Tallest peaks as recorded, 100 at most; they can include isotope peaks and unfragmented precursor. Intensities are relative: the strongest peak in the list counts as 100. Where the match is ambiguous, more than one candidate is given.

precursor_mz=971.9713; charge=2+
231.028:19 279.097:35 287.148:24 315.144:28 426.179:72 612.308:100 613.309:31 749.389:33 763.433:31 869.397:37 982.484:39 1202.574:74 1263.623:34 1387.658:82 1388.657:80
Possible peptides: {"QWQINAGYLAGEPENPR": "90%"}
Mods: none
Calculated mass: 1941.9333 Da
Error: -2.7 ppm
Explained intensity: 79%
Cleavages seen: 6 of 16
Neutral mass: 1941.928 Da
Labelled peaks:
- 287.148: a2
- 315.144: b2
- 426.179: b3-NH3
- 612.308: y5
- 613.309: y5 M+1
- 869.397: y8
- 982.484: y9
- 1202.574: b11
- 1387.658: y13
- 1388.657: y13 M+1

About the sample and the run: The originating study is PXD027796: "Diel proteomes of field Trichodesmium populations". Field populations of the nitrogen-fixing cyanobacterium Trichodesmium were sampled over a diel cycle in the subtropical Atlantic to follow day-night oscillations of the proteome. Colonies were collected in biological triplicate at several time points, and the study asks how photosynthesis and nitrogen fixation can occur together during the day. Sample conditions: organism: Trichodesmium; material: colonies of mixed morphology; setting: open ocean surface, subtropical Atlantic; extract: SDS protein extract, tryptic digest. The peptides come from proteins digested with trypsin. Note that the instrument was Q Exactive HF.